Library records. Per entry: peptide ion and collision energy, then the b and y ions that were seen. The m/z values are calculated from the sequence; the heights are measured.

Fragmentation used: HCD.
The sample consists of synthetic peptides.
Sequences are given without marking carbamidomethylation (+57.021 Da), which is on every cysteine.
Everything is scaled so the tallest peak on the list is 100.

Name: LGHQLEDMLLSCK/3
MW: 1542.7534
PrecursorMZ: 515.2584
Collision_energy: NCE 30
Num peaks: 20
147.113 9 y1
254.133 6 y4++
307.143 27 y2
308.172 5 b3
310.675 4 y5++
339.682 4 b6++
394.175 68 y3
397.196 22 b7++
436.230 14 b4
462.716 5 b8++
507.260 100 y4
549.314 11 b5
620.344 49 y5
678.357 10 b6
751.384 9 y6
793.384 50 b7
866.411 12 y7
924.424 42 b8
995.454 1 y8
1037.508 9 b9

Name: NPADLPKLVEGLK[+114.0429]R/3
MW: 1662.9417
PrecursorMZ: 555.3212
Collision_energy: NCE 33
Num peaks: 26
175.119 7 y1
212.103 22 b2
265.674 3 y3++
283.140 7 b3
294.185 7 y4++
358.706 4 y5++
398.167 9 b4
408.240 8 y6++
417.257 12 y2
464.782 4 y7++
511.251 5 b5
528.830 7 y8++
577.356 100 y9++
587.362 68 y4
608.304 2 b6
633.898 30 y10++
691.412 51 y11++
716.405 86 y5
726.930 67 y12++
736.399 3 b7
775.457 17 y13++
815.473 43 y6
849.483 4 b8
928.557 25 y7
1056.652 4 y8
1153.705 6 y9

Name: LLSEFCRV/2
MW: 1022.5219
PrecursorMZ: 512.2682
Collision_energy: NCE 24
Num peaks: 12
227.175 29 b2
274.187 1 y2
314.207 4 b3
399.184 5 y6++
434.218 5 y3
443.250 1 b4
453.729 1 b7++
455.726 4 y7++
581.286 13 y4
710.329 9 y5
797.361 100 y6
910.445 8 y7

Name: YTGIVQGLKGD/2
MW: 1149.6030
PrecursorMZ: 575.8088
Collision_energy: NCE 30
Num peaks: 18
134.045 2 y1
191.066 7 y2
265.118 53 b2
319.161 38 y3
322.140 26 b3
358.701 2 y7++
432.245 4 y4
435.224 18 b4
443.753 3 y9++
489.267 46 y5
494.277 5 y10++
534.292 6 b5
617.325 33 y6
716.394 86 y7
829.478 10 y8
832.456 4 b8
886.499 100 y9
987.547 30 y10

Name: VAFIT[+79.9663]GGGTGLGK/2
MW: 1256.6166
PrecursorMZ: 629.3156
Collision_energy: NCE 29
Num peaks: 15
147.113 10 y1
171.113 27 b2
204.134 7 y2
317.218 2 y3
318.181 62 b3
374.240 14 y4
431.265 6 b4
470.729 3 y10++
532.309 3 y6
544.263 3 y11++
669.301 9 b6
726.322 49 b7
827.366 100 y9
940.450 28 y10
1087.518 13 y11